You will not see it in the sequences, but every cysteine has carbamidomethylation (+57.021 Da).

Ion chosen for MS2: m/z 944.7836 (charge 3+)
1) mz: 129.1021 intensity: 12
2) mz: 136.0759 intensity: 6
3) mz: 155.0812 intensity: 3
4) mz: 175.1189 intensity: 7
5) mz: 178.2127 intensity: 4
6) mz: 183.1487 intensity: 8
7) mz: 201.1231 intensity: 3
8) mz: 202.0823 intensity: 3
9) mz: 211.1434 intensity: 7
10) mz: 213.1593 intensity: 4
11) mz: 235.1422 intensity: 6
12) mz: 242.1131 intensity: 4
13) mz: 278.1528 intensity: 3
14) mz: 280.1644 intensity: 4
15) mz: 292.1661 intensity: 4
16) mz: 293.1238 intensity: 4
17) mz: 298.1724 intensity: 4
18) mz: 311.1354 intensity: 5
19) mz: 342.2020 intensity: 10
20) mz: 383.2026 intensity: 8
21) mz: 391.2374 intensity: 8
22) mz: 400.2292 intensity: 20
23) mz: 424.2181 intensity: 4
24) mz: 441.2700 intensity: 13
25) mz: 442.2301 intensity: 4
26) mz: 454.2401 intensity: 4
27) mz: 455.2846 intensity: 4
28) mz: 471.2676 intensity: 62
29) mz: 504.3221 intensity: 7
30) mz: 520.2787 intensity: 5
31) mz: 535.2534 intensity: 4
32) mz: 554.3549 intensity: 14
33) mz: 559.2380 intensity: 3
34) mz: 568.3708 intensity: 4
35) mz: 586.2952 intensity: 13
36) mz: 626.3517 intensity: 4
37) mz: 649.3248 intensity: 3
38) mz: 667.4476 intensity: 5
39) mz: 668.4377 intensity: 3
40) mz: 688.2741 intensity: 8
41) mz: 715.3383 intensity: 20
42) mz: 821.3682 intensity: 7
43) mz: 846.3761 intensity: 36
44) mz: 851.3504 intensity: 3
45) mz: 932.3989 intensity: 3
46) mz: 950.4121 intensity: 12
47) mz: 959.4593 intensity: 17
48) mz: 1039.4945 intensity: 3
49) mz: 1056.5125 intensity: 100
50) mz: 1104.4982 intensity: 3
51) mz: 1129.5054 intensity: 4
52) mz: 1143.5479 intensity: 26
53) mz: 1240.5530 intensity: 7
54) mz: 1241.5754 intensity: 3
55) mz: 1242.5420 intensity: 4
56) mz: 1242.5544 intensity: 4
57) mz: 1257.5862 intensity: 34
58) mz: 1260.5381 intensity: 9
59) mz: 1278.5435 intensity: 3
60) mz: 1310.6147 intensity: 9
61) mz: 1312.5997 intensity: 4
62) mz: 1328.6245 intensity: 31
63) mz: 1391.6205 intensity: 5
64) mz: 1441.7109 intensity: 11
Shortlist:
  VYKEEGDEPGSSLLANSPLMEDAPQR (99%)
Modified residues: none | Bond coverage: 19 of 25 | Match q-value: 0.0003 | Residues the ladder does not order: V1-K3, G6-D7, P9-G10, P24-Q25
Fragment ions: 1056.5125 = y9, 471.2676 = y4, 846.3761 = y7, 1257.5862 = y11, 1328.6245 = y12, 1143.5479 = y10, 400.2292 = y3, 715.3383 = y6, 959.4593 = y8, 586.2952 = y5, 950.4121 = b8, 1441.7109 = y13, 1310.6147 = y12-H2O, 1260.5381 = b12-H2O, 183.1487 = int PL-CO, 391.2374 = b3, 383.2026 = y3-NH3, 1240.5530 = y11-NH3, 175.1189 = y1, 821.3682 = b7, 211.1434 = int PL, 136.0759 = immonium Y, 235.1422 = a2, 1391.6205 = b13, 520.2787 = b4, 292.1661 = int YK, 442.2301 = int PGSSL, 454.2401 = y4-NH3, 242.1131 = int PGS, 202.0823 = int NS, 932.3989 = b8-H2O, 1278.5435 = b12, 201.1231 = int SL, 155.0812 = int PG, 649.3248 = b5, 1104.4982 = b10, 1039.4945 = y9-NH3

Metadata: The sample: material: cells. Proteins were cut into peptides with trypsin. Recorded on Orbitrap Fusion Lumos.